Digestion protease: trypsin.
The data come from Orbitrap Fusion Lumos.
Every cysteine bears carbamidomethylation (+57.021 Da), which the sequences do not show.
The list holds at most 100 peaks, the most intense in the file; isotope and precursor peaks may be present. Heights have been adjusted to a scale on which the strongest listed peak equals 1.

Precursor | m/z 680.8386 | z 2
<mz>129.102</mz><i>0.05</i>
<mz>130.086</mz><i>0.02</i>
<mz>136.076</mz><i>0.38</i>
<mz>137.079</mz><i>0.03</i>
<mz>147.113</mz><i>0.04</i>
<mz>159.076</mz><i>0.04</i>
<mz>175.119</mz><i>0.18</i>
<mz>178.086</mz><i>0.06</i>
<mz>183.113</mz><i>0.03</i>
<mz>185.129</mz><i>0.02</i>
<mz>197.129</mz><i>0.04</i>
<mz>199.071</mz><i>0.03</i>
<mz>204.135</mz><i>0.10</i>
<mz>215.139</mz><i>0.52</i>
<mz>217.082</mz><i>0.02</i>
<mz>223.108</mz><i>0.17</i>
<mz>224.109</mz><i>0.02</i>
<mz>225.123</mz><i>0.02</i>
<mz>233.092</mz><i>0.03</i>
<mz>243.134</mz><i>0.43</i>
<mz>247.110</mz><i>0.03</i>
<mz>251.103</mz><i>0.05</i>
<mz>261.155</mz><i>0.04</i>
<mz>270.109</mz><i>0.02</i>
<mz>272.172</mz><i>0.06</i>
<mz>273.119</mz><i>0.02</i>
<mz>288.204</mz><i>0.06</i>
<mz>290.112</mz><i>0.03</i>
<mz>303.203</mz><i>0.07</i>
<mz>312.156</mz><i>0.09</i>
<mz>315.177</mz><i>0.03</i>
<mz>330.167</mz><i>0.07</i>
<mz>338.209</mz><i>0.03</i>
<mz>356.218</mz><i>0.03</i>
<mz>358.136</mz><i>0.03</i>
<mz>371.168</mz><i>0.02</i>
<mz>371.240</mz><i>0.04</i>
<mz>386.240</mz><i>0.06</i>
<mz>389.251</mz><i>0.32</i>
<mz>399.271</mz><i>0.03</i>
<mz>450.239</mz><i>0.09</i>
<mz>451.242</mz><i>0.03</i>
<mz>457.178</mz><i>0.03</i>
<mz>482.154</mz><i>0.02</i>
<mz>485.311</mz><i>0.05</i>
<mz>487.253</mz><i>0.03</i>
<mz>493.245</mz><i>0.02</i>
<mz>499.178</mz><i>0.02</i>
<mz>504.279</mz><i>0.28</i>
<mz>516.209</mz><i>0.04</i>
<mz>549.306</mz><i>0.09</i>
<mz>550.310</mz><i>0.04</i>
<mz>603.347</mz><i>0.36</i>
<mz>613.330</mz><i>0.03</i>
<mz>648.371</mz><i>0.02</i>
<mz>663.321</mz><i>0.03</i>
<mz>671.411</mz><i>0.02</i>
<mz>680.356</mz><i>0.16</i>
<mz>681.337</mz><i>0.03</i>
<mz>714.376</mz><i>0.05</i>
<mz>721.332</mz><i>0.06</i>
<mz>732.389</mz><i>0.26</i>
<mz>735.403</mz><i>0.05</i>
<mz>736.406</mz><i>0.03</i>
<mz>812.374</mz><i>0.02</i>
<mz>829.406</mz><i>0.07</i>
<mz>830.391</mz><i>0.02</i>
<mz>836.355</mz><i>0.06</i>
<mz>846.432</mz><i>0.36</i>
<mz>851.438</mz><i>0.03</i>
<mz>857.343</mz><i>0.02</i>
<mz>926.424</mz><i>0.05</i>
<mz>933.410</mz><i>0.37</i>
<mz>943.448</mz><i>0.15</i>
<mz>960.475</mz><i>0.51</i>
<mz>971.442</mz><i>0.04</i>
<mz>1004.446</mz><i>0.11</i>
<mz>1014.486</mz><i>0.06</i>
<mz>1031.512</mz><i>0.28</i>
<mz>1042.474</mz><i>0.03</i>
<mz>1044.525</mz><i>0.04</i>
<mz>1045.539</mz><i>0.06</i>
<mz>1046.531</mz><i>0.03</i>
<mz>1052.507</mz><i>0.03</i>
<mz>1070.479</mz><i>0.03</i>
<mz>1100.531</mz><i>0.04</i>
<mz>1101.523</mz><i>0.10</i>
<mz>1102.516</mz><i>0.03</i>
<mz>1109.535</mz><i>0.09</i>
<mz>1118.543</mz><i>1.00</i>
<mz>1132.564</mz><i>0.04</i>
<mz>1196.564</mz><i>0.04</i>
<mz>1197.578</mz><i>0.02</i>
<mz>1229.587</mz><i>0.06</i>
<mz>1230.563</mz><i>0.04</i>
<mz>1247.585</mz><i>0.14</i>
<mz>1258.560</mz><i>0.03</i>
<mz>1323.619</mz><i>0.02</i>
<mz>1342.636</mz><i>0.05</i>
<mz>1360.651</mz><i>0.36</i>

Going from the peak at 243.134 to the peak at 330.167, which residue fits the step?
For a gap of 87.033, the match is serine (S), with residue mass 87.032.

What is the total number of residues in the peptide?
Number of residues: 12.

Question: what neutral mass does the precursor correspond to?
1359.663 Da, from (m/z − 1.00728) × 2.

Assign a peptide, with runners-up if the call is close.
* LESANNEVDTLR - firm

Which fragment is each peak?
1118.543 y10+ | 215.139 a2+ | 960.475 y8+ | 243.134 b2+ | 603.347 y5+ | 846.432 y7+ | 389.251 y3+ | 1031.512 y9+ | 504.279 y4+ | 732.389 y6+ | 175.119 y1+ | 943.448 y8-NH3+ | 1247.585 y11+ | 1101.523 y10-NH3+ | 312.156 b3-H2O+ | 330.167 b3+ | 829.406 y7-NH3+ | 1229.587 y11-H2O+ | 1014.486 y9-NH3+ | 288.204 y2+ | 714.376 y6-H2O+ | 1230.563 y11-NH3+ | 1100.531 y10-H2O+ | 159.076 internal SA | 371.240 y3-H2O+ | 358.136 internal NNE | 199.071 internal ES-H2O | 487.253 y4-NH3+ | 217.082 internal ES | 273.119 internal SAN | 225.123 b2-H2O+
Probably co-isolated: YSGGGSDSVVM(+15.99)VGK, charge 2, m/z 679.82; its peaks: 147.113 y1+ | 204.135 y2+ | 251.103 b2+ | 303.203 y3+ | 450.239 y4+ | 549.306 y5+ | 648.371 y6+ | 735.403 y7+